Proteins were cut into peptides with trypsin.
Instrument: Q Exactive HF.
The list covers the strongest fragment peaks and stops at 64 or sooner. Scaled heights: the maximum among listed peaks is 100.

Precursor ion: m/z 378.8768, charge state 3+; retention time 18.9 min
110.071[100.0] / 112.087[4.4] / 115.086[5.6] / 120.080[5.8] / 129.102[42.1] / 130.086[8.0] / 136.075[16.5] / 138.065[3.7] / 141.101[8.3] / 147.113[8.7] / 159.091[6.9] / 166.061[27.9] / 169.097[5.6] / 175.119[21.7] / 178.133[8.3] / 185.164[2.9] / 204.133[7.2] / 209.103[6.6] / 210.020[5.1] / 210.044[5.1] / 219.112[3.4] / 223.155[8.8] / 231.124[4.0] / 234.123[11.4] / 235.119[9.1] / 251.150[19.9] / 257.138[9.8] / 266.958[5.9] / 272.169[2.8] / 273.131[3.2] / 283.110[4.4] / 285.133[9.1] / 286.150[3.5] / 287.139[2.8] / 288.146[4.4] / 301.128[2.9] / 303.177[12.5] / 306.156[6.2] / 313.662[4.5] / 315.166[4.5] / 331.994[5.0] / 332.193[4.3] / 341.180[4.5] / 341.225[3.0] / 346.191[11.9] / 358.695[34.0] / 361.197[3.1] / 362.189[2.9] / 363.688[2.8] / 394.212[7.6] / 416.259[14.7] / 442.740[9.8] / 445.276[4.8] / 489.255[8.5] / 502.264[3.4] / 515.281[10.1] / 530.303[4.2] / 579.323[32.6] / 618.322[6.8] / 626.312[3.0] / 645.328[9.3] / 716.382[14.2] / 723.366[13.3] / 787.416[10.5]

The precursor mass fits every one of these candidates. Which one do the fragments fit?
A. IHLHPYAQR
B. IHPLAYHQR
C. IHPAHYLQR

Option C: IHPAHYLQR. Matched b and y ions by option: 4 for A, 6 for B and 10 for C.

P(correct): 99%
Interpreted peaks: 110.071 is H immonium; 358.695 is y5²⁺; 579.323 is y4; 175.119 is y1; 251.150 is b2; 136.075 is Y immonium; 416.259 is y3; 716.382 is y5; 303.177 is y2; 787.416 is y6; 442.740 is y7²⁺; 235.119 is HP internal; 223.155 is a2; 141.101 is PA-CO internal; 394.212 is y6²⁺; 209.103 is AH internal; 306.156 is HPA internal; 169.097 is PA internal; 341.180 is y8³⁺; 112.087 is R-NH3 immonium; 286.150 is y2-NH3; 301.128 is HY internal